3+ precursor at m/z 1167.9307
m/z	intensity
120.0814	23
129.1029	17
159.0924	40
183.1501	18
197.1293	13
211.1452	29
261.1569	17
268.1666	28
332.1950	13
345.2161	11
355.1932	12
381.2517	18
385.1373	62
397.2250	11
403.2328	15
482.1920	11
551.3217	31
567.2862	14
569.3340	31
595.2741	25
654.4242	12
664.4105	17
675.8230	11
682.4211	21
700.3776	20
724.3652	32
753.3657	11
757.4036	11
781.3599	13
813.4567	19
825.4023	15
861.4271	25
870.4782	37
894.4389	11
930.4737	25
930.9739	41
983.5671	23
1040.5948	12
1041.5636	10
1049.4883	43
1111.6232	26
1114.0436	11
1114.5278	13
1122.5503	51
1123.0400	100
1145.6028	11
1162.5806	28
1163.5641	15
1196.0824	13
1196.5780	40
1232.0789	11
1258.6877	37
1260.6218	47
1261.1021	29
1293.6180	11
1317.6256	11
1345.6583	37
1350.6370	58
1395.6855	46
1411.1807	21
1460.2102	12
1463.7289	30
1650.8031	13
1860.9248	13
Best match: IPVASTLMGLGAFPGDDPLWLGMLGMHGTYAANK, high
Mods: none
Calculated mass: 3500.7295 Da
Precursor mass error: +11.6 ppm
Cleavages seen: 22 of 33
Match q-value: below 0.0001
Protein's organism: Nitratidesulfovibrio vulgaris
Precursor neutral mass: 3500.770 Da
Residues whose order the peaks leave open: I1-P2, V3-A4, S5-T6, P14-D17, P18-L19, G25-M26, G28-Y30, N33-K34
Fragment annotation:
- immonium F, 120.08
- y1-H2O, 129.10
- immonium W, 159.09
- a2, 183.15
- internal PV, 197.13
- b2, 211.15
- y2, 261.16
- internal PVA, 268.17
- y3, 332.20
- b4, 381.25
- internal PGDD, 385.14
- internal PLW, 397.23
- y4, 403.23
- internal PGDDP, 482.19
- b6-H2O, 551.32
- b6, 569.33
- internal PGDDPL, 595.27
- a7, 654.42
- b7-H2O, 664.41
- y13 2+, 675.82
- b7, 682.42
- y7, 724.37
- b8, 813.46
- y15 2+, 825.40
- y8, 861.43
- b9, 870.48
- y17 2+, 930.47
- y17 2+ isotope, 930.97
- b10, 983.57
- b11, 1040.59
- y10, 1049.49
- b12, 1111.62
- y21 2+, 1122.55
- y11, 1162.58
- y22 2+, 1196.08
- b13, 1258.69
- y12, 1293.62
- y13, 1350.64
- y14, 1463.73

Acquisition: Species in the dataset: Nitratidesulfovibrio vulgaris str. Hildenborough and Methanococcus maripaludis S2. Experimental condition: material: whole cells; medium: CCMA medium, anaerobic, 37 °C; time: stationary phase. Proteolysis was carried out with trypsin. How were the spectra acquired? On Orbitrap Exploris 480, using HCD.